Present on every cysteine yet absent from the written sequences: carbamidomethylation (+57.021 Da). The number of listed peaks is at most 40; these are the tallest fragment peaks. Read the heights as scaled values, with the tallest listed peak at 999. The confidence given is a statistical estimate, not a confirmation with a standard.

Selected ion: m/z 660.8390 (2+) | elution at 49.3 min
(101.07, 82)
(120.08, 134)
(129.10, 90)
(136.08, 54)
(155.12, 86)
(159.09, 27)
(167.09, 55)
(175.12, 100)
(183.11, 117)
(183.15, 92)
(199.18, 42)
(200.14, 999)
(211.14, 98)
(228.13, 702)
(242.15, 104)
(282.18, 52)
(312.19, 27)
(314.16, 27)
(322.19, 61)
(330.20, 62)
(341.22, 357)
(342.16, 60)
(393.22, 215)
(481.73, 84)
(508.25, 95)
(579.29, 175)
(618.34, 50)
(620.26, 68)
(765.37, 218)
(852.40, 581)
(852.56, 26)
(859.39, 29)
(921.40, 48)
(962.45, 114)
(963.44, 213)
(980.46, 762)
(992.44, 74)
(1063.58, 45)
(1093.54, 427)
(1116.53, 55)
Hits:
#1 NLIQSWADAFR | 99%
PTMs: none
Theoretical neutral mass: 1319.6622 Da
Precursor mass error: +0.9 ppm
Intensity explained: 81%
Bond coverage: 9 of 10
From protein: Target of Myb1 membrane trafficking protein (TOM1, O60784)
Residues: 119-129
Species: Homo sapiens
Order not shown by the fragments: N1-L2
Fragment assignments:
101.07	Imm-Q
120.08	Imm-F
159.09	Imm-W
175.12	y1
200.14	a2
228.13	b2
242.15	internal IQ
322.19	y2
341.22	b3
393.22	y3
481.73	y8-H2O++
508.25	y4
579.29	y5
765.37	y6
852.40	y7
962.45	y8-H2O
963.44	y8-NH3
980.46	y8
1093.54	y9

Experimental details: Sample origin: Homo sapiens. Recorded for this sample: run type: fraction series; strain: Hep3B; material: cells; health: hepatocellular carcinoma; method: Q Exactive, data-dependent LC-MS/MS; fraction: fraction 18. The fragments were produced by HCD.